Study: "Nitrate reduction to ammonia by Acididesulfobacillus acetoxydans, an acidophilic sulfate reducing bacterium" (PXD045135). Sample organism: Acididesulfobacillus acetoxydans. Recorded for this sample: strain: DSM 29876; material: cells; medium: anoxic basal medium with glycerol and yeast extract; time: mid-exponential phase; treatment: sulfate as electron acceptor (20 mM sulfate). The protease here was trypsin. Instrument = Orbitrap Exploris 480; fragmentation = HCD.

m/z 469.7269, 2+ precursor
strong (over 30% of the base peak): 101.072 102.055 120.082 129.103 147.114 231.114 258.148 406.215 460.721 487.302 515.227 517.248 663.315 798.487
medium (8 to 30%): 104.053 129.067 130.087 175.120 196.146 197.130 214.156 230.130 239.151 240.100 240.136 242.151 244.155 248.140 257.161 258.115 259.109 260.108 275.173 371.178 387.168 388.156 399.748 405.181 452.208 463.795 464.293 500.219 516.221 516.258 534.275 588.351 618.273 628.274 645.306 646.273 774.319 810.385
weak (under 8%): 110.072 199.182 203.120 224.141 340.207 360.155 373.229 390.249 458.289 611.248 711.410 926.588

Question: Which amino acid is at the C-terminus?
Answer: Lysine (K).

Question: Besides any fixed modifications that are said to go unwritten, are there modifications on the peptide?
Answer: None.

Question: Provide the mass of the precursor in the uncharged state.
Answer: With 1.00728 as the proton mass, (m/z − 1.00728) × 2 = 937.439 Da.

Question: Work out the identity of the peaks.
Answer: 147.114 is y1 | 275.173 is y2 | 406.215 is y3 | 534.275 is y4 | 663.315 is y5 | 810.385 is y6 | 405.181 is b3 | 129.103 is y1-H2O | 130.087 is y1-NH3 | 257.161 is y2-H2O | 258.148 is y2-NH3 | 517.248 is y4-NH3 | 645.306 is y5-H2O | 259.109 is b2-NH3 | 387.168 is b3-H2O | 388.156 is b3-NH3 | 515.227 is b4-H2O | 646.273 is b5-H2O | 101.072 is a1 | 248.140 is a2 | 460.721 is p-H2O(2+) | 260.108 is QM internal | 102.055 is imm(E) | 104.053 is imm(M) | 120.082 is imm(F)

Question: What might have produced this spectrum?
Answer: QFEQMQK (prob. 99%)
Looks chimeric with: QILQKPLTPSKR, 3+, precursor 470.30. Ions: 175.120 is y1 | 242.151 is b2 | 390.249 is y3 | 487.302 is y4 | 588.351 is y5 | 798.487 is y7 | 926.588 is y8